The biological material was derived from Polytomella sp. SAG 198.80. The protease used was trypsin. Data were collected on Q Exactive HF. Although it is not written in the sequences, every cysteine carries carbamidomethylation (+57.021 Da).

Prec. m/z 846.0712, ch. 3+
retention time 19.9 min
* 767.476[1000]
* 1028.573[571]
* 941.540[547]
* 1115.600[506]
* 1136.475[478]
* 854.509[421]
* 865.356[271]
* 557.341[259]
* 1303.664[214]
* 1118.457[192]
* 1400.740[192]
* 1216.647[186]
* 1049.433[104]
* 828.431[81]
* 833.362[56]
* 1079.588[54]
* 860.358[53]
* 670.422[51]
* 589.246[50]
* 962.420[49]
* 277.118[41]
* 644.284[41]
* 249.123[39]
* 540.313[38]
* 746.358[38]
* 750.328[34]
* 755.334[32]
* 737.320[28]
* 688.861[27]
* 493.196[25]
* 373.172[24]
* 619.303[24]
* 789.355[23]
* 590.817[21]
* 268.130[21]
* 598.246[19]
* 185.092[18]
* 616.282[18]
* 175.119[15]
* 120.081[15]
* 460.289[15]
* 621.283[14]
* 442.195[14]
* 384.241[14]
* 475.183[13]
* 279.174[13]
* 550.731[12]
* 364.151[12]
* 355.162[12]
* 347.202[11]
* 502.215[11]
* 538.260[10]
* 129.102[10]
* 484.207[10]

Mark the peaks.
y1 (175.119), y3 (347.202), y4 (460.289), y5 (557.341), y5++ (279.174), y6 (670.422), y7 (767.476), y7++ (384.241), y8 (854.509), y9 (941.540), y10 (1028.573), y11 (1115.600), y12 (1216.647), y14 (1400.740), b2 (277.118), b3 (364.151), b4 (493.196), b5 (621.283), b6 (750.328), b7 (865.356), b8 (962.420), b9 (1049.433), b10 (1136.475), y5-NH3 (540.313), b4-H2O (475.183), b10-H2O (1118.457), a2 (249.123), int(PS) (185.092), int(KED-H2O) (355.162), int(KED) (373.172), int(EKED) (502.215), Imm-F (120.081)

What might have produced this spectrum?
FESEKEDPSSPSTSSSSPLPLTAR, probability 0.99

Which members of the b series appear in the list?
b2, b3, b4, b5, b6, b7, b8, b9 and b10.